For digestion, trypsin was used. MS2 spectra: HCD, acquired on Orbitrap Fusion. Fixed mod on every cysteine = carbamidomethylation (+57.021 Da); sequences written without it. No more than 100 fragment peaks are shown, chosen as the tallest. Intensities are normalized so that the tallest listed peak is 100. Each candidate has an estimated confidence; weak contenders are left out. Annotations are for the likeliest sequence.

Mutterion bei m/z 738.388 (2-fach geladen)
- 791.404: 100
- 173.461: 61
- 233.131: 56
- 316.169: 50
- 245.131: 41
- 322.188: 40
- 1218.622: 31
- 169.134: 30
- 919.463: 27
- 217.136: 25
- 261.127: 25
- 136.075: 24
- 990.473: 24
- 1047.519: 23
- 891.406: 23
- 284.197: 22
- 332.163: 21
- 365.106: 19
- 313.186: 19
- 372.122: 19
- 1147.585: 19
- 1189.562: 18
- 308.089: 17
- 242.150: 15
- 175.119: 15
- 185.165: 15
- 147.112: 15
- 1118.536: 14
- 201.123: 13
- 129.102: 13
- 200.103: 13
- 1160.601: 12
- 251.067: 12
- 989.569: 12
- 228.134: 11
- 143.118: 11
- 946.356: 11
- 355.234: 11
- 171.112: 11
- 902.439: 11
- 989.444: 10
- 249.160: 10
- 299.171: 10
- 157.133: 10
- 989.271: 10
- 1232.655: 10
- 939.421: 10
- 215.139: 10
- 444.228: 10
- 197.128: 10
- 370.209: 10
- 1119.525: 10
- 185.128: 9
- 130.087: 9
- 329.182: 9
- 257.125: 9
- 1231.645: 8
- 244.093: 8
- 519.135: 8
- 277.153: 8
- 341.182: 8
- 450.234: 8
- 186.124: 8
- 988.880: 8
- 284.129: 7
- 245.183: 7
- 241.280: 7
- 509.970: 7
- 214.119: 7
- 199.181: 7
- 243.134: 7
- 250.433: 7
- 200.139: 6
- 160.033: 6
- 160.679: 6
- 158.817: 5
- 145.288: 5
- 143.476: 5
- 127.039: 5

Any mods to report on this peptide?
No, none.

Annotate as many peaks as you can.
y1 +R at 175.119, y2 +F at 322.188, y7 at 791.404, y8 +Q at 919.463, y9 +Q at 1047.519, y10 +L at 1160.601, y11 +A at 1231.645, b2 +LM at 245.131, b3 +A at 316.169, y8-NH3 at 902.439, a2 at 217.136, int. ALQ at 313.186, int. LQQ at 370.209, int. MALQ at 444.228, y11 13C at 1232.655

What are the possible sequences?
LMALQQPVASDFR (0.90) / LMALQNPVATDFR (0.10)
Different peptides fit this precursor.

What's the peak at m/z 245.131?
m/z 245.131 is b2: the first 2 residues (LM), charge 1+.

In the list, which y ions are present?
y1, y2, y7, y8, y9, y10 and y11.

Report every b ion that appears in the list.
b2 and b3.